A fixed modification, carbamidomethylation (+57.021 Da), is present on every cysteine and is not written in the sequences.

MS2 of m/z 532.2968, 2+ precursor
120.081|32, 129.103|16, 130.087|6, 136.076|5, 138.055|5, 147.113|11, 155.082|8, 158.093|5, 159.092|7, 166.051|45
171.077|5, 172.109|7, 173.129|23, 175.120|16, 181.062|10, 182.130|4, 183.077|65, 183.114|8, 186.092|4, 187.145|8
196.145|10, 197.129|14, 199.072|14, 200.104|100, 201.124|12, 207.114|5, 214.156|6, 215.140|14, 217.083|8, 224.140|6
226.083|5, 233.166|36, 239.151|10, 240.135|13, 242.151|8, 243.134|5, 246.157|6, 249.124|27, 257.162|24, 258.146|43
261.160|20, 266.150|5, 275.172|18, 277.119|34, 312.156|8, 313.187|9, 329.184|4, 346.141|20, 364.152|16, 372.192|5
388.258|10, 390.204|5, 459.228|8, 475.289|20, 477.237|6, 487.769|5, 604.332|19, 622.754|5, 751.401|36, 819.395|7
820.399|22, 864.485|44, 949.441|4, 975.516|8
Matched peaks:
- 200.10: b2
- 183.08: b2-NH3
- 864.49: y7
- 258.15: y2-NH3
- 233.17: int. LF-CO
- 751.40: y6
- 277.12: int. FE
- 120.08: immonium F
- 249.12: int. FE-CO
- 257.16: y2-H2O
- 173.13: int. SL-CO
- 475.29: y4
- 346.14: int. FES-H2O
- 261.16: int. LF
- 604.33: y5
- 275.17: y2
- 129.10: y1-H2O
- 364.15: int. FES
- 199.07: int. ES-H2O
- 201.12: int. SL
- 147.11: y1
- 388.26: y3
- 313.19: b3
- 183.11: int. SL-H2O
- 217.08: int. ES
- 975.52: y8-NH3
- 242.15: int. QL
- 172.11: a2
- 214.16: int. QL-CO
- 130.09: y1-NH3
- 477.24: int. LFES
- 487.77: y8-H2O²⁺
- 390.20: int. LFE
- 372.19: int. LFE-H2O
- 329.18: int. SLQ
Putative peptide: AQLFESLQK [very high]
Theoretical neutral mass: 1062.5710 Da
Matched intensity: 73%
Cleavages seen: 7 of 8
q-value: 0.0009
Source protein: Adenylyl cyclase-associated protein (MGAL_10B040903, A0A8B6D2D4)
Species: Mytilus galloprovincialis
Neutral mass: 1062.579 Da
Residues whose order the peaks leave open: A1-Q2

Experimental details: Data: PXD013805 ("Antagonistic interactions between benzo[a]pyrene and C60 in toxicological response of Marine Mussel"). Sample species: Mytilus galloprovincialis. Digestive gland homogenised in RIPA buffer; 100 µg protein digested by FASP with trypsin, STAGE-tip cleanup; nano RSLC separation, positive ESI on Orbitrap Velos Pro, data-dependent top-10 CID, label-free. Conditions of this sample: material: digestive gland. Proteolytic enzyme: trypsin. Note that the instrument was LTQ Orbitrap Velos.